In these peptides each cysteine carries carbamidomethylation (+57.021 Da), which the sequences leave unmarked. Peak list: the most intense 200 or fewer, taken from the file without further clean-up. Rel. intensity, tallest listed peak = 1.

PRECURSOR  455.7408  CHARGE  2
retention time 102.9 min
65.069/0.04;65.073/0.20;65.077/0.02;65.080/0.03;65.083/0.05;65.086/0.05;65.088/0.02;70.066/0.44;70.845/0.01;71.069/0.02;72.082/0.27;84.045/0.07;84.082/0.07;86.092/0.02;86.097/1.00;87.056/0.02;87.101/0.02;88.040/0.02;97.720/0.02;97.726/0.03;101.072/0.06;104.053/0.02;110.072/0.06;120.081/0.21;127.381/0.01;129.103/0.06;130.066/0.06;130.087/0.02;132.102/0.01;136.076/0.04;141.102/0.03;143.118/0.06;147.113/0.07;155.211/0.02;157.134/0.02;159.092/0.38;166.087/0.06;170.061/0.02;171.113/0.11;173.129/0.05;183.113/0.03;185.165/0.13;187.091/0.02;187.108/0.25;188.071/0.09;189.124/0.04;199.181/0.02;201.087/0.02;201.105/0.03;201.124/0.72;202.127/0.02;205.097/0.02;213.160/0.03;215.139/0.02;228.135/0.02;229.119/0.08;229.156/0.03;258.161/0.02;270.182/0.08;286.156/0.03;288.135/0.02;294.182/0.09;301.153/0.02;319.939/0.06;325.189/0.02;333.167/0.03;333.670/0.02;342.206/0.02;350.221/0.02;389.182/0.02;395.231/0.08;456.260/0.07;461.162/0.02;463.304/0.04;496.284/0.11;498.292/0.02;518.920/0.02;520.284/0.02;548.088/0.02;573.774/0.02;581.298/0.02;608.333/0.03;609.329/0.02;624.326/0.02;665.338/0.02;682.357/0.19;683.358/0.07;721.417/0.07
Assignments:
147.113 y1 +K
294.182 y2 +F
395.231 y3 +T
496.284 y4 +T
682.357 y5 +W
229.119 b2 +DL
129.103 y1-H2O
130.087 y1-NH3
665.338 y5-NH3
333.167 y5-NH3(2+)
88.040 a1
201.124 a2
288.135 int WT
389.182 int WTT
84.082 immonium K-NH3
86.097 immonium L/I
120.081 immonium F
159.092 immonium W
87.101 immonium L/I isotope
202.127 a2 isotope
333.670 y5-NH3(2+) isotope
683.358 y5 isotope
Rank 1: DLWTTFK
ID confidence: high
Lower-ranked matches: none
Modified residues: none; Molecular formula: C44H63N9O12; Calculated monoisotopic mass: 909.4596 Da; Precursor error: +8.1 ppm; Matched intensity: 50%; Cleavages seen: 5 of 6; Measured neutral mass: 909.467 Da; Order not shown by the fragments: D1-L2

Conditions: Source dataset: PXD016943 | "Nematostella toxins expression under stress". The sample is from Nematostella vectensis. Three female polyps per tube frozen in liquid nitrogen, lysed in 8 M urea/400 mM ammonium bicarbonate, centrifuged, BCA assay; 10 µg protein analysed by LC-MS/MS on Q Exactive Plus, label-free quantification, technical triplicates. Conditions of this sample: material: whole polyps (3 females pooled); strain: North Carolina population; treatment: control (20 °C, normal conditions). The protease used was trypsin. Ions fragmented via HCD.